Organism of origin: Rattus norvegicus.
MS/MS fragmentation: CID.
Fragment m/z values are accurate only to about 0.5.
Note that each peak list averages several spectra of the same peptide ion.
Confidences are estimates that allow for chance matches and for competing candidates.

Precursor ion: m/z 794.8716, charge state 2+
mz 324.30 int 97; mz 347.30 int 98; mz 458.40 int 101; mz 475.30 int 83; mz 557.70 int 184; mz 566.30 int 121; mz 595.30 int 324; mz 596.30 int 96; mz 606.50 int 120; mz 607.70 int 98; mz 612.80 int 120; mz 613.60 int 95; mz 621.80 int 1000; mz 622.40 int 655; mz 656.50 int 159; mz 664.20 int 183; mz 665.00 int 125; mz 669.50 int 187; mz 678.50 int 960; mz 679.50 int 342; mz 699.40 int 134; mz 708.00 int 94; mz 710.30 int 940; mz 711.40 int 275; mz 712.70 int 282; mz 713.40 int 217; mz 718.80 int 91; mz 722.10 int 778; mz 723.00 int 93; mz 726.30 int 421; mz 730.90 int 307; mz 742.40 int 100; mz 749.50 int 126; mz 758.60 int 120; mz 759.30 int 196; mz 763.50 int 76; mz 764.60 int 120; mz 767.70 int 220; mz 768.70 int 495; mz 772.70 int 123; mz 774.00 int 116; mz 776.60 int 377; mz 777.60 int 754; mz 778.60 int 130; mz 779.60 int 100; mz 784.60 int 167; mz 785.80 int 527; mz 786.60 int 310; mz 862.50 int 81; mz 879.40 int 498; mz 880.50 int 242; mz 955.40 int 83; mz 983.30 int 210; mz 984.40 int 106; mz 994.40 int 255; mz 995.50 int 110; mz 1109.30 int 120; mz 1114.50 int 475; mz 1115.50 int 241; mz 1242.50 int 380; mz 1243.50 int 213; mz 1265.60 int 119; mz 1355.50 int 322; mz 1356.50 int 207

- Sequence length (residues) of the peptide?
  Residue count: 12.

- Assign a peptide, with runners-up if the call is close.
  #1 HWRDDC[Carbamidomethyl]LMQLSK (99%)

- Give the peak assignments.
  347.30 y(3)+ | 475.30 y(4)+ | 557.70 b(8)++ | 595.30 b(4)+ | 596.30 b(4)+ M+1 | 621.80 b(9)++ | 678.50 b(10)++ | 710.30 b(5)+ | 711.40 b(5)+ M+1 | 722.10 b(11)++ | 726.30 y(11)++ | 785.80 prec-H2O++ | 879.40 y(7)+ | 880.50 y(7)+ M+1 | 955.40 a(7)+ | 983.30 b(7)+ | 984.40 b(7)+ M+1 | 994.40 y(8)+ | 995.50 y(8)+ M+1 | 1114.50 b(8)+ | 1115.50 b(8)+ M+1 | 1242.50 b(9)+ | 1243.50 b(9)+ M+1 | 1265.60 y(10)+ | 1355.50 b(10)+ | 1356.50 b(10)+ M+1

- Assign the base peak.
  m/z 621.80 is labelled b(9)++, which refers to the first 9 residues (HWRDDCLMQ), charge 2+.